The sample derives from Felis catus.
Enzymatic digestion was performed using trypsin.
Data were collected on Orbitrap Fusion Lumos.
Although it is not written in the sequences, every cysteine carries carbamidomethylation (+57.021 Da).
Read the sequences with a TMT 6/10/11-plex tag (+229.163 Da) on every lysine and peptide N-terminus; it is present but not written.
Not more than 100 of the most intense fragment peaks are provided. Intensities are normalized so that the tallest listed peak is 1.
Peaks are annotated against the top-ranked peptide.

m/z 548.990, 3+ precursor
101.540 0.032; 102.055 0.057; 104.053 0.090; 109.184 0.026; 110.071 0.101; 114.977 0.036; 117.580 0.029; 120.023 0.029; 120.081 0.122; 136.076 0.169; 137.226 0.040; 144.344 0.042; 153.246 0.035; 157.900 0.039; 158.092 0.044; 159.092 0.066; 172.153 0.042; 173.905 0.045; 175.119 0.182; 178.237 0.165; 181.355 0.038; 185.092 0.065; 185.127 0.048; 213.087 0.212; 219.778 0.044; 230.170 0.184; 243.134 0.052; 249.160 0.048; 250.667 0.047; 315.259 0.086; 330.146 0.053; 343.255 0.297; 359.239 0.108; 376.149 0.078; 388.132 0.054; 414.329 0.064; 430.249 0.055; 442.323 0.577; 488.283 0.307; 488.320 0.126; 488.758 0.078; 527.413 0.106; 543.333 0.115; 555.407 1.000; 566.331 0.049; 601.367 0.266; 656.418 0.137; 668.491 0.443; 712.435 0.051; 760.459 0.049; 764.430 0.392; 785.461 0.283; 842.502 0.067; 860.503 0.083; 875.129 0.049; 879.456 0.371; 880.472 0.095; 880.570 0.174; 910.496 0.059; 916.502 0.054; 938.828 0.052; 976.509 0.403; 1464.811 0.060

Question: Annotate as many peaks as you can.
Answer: y1 175.119; y4 488.320; y7 860.503; b1 343.255; b3 543.333; b4 656.418; b5 785.461; b6 916.502; y1-NH3 158.092; y6-NH3 712.435; a1 315.259; imm E 102.055; imm M 104.053; cleaved tag 230.170

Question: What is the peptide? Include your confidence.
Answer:
1) IAELEMQLLLSR [0.99]

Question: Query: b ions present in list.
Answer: b1, b3, b4, b5 and b6.

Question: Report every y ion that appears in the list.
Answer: y1, y4 and y7.

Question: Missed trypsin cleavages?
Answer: Zero missed sites.

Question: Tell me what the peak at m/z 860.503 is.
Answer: m/z 860.503 is labelled y7, which refers to the last 7 residues (MQLLLSR), charge 1+.